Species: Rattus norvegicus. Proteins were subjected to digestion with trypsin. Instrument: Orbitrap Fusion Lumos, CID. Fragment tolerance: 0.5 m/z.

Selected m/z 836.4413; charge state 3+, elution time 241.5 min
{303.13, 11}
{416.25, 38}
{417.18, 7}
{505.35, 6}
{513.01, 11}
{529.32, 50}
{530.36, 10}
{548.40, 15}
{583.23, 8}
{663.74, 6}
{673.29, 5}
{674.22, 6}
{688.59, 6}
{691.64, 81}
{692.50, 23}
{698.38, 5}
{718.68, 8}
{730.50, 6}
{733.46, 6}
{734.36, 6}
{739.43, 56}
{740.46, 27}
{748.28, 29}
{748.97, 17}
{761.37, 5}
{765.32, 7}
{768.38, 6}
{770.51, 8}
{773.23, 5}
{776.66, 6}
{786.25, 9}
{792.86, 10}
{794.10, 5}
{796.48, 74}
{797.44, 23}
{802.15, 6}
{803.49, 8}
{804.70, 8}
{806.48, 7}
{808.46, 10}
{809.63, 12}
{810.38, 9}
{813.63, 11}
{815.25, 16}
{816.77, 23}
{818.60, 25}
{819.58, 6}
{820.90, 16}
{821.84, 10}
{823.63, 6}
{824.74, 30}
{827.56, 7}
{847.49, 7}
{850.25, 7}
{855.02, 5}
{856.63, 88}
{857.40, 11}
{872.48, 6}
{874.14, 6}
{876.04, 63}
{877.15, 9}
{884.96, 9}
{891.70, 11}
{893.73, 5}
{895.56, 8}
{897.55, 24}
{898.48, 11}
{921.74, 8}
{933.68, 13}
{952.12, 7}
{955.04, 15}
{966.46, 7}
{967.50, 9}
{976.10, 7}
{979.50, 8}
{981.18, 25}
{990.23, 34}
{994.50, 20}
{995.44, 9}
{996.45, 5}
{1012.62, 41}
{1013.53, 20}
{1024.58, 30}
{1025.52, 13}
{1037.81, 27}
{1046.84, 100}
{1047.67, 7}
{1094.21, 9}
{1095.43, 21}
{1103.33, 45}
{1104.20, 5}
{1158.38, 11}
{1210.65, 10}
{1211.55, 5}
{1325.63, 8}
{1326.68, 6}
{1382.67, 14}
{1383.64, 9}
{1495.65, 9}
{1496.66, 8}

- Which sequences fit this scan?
  (+229.16)-AGFSVFWADDGLDTGPILLQR
Est. probability: 0.99

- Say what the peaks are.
  1046.84 b18++, 856.63 b14++, 691.64 b11++, 796.48 y7, 876.04 b15-H2O++, 739.43 y6, 529.32 y4, 1103.33 b19++, 1012.62 y9, 416.25 y3, 990.23 b17++, 1024.58 b7, 748.28 b12++, 740.46 y6 isotope, 981.18 b17-H2O++, 897.55 y8, 797.44 y7 isotope, 1013.53 y9 isotope, 994.50 y9-H2O, 548.40 b8++, 1382.67 b11, 933.68 b16++, 1025.52 b7 isotope, 303.13 y2, 898.48 y8 isotope, 1210.65 b9, 530.36 y4 isotope, 884.96 b15++, 1094.21 b19-H2O++, 1383.64 b11 isotope, 995.44 y9-H2O isotope, 1495.65 b12, 1325.63 b10, 1496.66 b12 isotope, 417.18 y3 isotope, 847.49 b14-H2O++, 505.35 b3, 733.46 y14-H2O++, 1326.68 b10 isotope, 673.29 b5-H2O, 1211.55 b9 isotope